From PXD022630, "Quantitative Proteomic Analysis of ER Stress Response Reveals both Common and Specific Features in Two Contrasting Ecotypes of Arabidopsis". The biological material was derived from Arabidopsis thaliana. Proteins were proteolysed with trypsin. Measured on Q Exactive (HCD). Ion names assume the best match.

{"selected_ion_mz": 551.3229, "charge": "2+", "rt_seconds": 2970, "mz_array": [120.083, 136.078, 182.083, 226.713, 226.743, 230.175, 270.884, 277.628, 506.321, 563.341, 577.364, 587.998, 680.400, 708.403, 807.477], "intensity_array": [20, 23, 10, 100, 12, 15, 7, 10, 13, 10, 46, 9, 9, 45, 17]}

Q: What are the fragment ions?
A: imm Y 136.08, y1 182.08, tag ion 230.18, b2 506.32, b3 577.36, a4 680.40, b4 708.40, b5 807.48

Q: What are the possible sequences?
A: (+229.16)-YLAMVLY, 99%

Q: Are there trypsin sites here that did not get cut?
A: It has none.

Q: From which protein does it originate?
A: Clustered mitochondria protein (FMT, F4J5S1), residues 1072 to 1078 (shared; other genes: 5).

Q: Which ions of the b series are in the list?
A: b2, b3, b4 and b5.